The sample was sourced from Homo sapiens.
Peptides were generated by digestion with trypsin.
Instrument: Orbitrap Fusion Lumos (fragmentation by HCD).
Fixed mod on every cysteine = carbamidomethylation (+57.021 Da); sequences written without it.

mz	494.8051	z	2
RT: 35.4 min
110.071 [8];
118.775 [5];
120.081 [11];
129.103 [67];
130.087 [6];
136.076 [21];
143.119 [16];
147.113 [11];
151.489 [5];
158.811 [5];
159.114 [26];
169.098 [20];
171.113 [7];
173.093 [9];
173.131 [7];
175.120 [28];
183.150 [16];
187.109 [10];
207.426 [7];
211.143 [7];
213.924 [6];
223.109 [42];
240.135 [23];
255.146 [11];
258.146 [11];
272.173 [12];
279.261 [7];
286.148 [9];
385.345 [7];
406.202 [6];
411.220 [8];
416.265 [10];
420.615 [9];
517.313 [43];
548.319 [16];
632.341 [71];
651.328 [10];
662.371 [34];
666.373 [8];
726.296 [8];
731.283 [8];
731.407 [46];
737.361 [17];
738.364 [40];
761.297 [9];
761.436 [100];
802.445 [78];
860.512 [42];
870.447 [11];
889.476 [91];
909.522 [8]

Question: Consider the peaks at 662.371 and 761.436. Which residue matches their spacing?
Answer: Subtraction gives 99.065, which matches the residue mass of valine (V) (99.068).

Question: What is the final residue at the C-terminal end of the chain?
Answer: R, that is, arginine.

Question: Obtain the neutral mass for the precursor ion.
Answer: M = (m/z − 1.00728) × 2 = 987.596 Da.

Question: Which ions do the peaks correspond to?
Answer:
  175.120 y1 +R
  272.173 y2 +P
  548.319 y4 +YL
  662.371 y5 +N
  761.436 y6 +V
  860.512 y7 +V
  255.146 y2-17
  211.143 b2-17
  136.076 imm Y

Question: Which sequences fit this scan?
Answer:
1. KVVNYLPR, probability 99%

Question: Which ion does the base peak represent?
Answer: Peak at m/z 761.436, assigned y6: the last 6 residues (VNYLPR), charge 1+.